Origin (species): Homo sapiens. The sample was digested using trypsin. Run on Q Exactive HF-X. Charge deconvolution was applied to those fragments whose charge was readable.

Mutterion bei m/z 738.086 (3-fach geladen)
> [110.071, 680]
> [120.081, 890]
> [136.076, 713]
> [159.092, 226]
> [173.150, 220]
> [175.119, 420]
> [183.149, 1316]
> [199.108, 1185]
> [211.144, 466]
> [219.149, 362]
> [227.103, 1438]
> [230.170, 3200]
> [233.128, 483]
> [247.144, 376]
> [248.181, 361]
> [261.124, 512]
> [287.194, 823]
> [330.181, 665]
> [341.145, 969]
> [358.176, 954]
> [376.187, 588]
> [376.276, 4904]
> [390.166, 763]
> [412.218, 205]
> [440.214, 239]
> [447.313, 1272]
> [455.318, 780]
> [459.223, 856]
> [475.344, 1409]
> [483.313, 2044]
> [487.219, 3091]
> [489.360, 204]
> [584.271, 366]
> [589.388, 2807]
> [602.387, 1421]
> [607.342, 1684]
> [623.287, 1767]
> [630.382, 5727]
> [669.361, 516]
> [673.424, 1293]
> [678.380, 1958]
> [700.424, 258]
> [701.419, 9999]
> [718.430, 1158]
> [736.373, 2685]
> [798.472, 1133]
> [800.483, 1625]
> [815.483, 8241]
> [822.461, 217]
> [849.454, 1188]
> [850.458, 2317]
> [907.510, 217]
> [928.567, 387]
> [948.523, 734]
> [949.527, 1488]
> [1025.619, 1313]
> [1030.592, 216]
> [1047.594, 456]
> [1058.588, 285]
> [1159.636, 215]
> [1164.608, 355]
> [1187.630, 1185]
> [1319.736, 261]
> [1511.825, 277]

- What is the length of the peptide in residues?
  Residues: 16.

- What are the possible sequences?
  1) (tmt)-GPVFAPPYEPLPENVK(tmt) (99%)

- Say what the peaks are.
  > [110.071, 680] unknown
> [120.081, 890] imm(F)
> [136.076, 713] imm(Y)
> [159.092, 226] unknown
> [173.150, 220] unknown
> [175.119, 420] unknown
> [183.149, 1316] int. PL-CO
> [199.108, 1185] int. EP-CO
> [211.144, 466] int. PL
> [219.149, 362] int. VF-CO
> [227.103, 1438] int. EP
> [230.170, 3200] whole tag
> [233.128, 483] int. PY-CO
> [247.144, 376] int. VF
> [248.181, 361] unknown
> [261.124, 512] int. PY
> [287.194, 823] b1
> [330.181, 665] unknown
> [341.145, 969] int. PEN
> [358.176, 954] int. PPY
> [376.187, 588] unknown
> [376.276, 4904] y1
> [390.166, 763] int. PYE
> [412.218, 205] unknown
> [440.214, 239] int. PENV
> [447.313, 1272] unknown
> [455.318, 780] a3
> [459.223, 856] unknown
> [475.344, 1409] y2
> [483.313, 2044] b3
> [487.219, 3091] int. PPYE
> [489.360, 204] unknown
> [584.271, 366] int. PPYEP
> [589.388, 2807] y3
> [602.387, 1421] a4
> [607.342, 1684] unknown
> [623.287, 1767] unknown
> [630.382, 5727] b4
> [669.361, 516] unknown
> [673.424, 1293] a5
> [678.380, 1958] unknown
> [700.424, 258] y4-H2O
> [701.419, 9999] b5
> [718.430, 1158] y4
> [736.373, 2685] unknown
> [798.472, 1133] b6
> [800.483, 1625] unknown
> [815.483, 8241] y5
> [822.461, 217] unknown
> [849.454, 1188] unknown
> [850.458, 2317] unknown
> [907.510, 217] unknown
> [928.567, 387] y6
> [948.523, 734] unknown
> [949.527, 1488] unknown
> [1025.619, 1313] y7
> [1030.592, 216] a8
> [1047.594, 456] unknown
> [1058.588, 285] b8
> [1159.636, 215] a9
> [1164.608, 355] unknown
> [1187.630, 1185] b9
> [1319.736, 261] unknown
> [1511.825, 277] y11

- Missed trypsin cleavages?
  Count: 0.

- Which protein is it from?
  DNA topoisomerase 1 (TOP1, P11387), residues 224 to 239.

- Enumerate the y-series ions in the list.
  y1, y2, y3, y4, y5, y6, y7 and y11.

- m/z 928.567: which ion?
  m/z 928.567: y6, the last 6 residues (LPENVK), charge 1+.